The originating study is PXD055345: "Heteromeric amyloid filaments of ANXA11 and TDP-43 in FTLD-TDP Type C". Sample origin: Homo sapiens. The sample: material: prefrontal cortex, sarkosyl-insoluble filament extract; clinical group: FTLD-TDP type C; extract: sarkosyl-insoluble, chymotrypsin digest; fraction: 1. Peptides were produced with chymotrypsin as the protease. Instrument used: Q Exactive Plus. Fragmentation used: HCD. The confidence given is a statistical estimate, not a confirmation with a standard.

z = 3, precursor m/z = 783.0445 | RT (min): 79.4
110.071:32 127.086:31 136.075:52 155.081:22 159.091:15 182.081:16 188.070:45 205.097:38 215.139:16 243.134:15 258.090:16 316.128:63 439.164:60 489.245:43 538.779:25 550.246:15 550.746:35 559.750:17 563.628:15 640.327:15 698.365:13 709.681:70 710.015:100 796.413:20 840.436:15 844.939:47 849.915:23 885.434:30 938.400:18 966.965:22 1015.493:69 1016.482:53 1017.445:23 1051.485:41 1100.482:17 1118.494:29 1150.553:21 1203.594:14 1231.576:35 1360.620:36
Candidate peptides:
* YGPPYAGPGVTHVIVREDPC(+57.02)Y, probability 90%
PTMs: carbamidomethylation on C20
Molecular formula: C107H155N27O31S
Error: +0.6 ppm
Matched intensity: 43%
Cleavages seen: 10 of 20
Taxon: Homo sapiens
Neutral mass: 2346.112 Da
Annotated peaks: {"710.015": "y19+++ M+1", "709.681": "y19+++", "1015.493": "y18++", "439.164": "y3", "136.075": "imm(Y)", "1051.485": "y8", "110.071": "imm(H)", "885.434": "y16++", "849.915": "y15++", "966.965": "y17++", "1150.553": "y9", "938.400": "y7", "182.081": "y1"}